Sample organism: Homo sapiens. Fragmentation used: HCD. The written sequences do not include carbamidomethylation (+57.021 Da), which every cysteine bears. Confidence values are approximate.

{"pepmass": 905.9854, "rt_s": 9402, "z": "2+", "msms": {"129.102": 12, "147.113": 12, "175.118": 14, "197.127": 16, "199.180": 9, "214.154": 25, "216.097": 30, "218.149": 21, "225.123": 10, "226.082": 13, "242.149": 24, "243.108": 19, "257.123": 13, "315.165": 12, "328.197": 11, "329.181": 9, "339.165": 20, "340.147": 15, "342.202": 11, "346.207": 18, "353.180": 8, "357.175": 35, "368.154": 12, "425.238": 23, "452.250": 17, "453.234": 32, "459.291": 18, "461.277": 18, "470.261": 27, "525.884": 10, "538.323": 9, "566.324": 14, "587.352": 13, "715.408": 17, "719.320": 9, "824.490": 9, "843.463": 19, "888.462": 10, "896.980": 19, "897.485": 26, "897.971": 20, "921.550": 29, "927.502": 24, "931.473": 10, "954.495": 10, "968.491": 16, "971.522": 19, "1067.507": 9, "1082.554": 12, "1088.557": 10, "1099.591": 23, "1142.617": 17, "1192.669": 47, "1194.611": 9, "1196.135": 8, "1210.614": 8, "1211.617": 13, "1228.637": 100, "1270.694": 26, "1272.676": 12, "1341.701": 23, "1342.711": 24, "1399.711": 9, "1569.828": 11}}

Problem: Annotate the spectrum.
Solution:
m/z 147.113: y1 +K
m/z 218.149: y2 +A
m/z 346.207: y3 +Q
m/z 459.291: y4 +L
m/z 587.352: y5 +Q
m/z 715.408: y6 +Q
m/z 843.463: y7 +Q
m/z 971.522: y8 +Q
m/z 1099.591: y9 +Q
m/z 1228.637: y10 +E
m/z 1341.701: y11 +I
m/z 1569.828: y13 +DL
m/z 242.149: b2 +QL
m/z 357.175: b3 +D
m/z 470.261: b4 +L
m/z 968.491: b8
m/z 129.102: y1-H2O
m/z 328.197: y3-H2O
m/z 954.495: y8-NH3
m/z 1082.554: y9-NH3
m/z 1210.614: y10-H2O
m/z 1211.617: y10-NH3
m/z 225.123: b2-NH3
m/z 339.165: b3-H2O
m/z 340.147: b3-NH3
m/z 452.250: b4-H2O
m/z 453.234: b4-NH3
m/z 566.324: b5-NH3
m/z 214.154: a2
m/z 329.181: a3
m/z 896.980: precursor-H2O++
m/z 897.485: precursor-NH3++
m/z 257.123: QQ internal
m/z 342.202: LDL internal
m/z 1342.711: y11 13C

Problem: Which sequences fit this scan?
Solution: QLDLIEQQQQQLQAK
Conf.: confident

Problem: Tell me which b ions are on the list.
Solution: b2, b3, b4 and b8.

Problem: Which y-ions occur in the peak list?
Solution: y1, y2, y3, y4, y5, y6, y7, y8, y9, y10, y11 and y13.

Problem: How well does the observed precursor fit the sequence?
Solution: The deviation from the calculated m/z of 905.9865 is -1.2 ppm.

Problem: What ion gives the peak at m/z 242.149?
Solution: Assignment for m/z 242.149: b2, i.e. the first 2 residues (QL), charge 1+.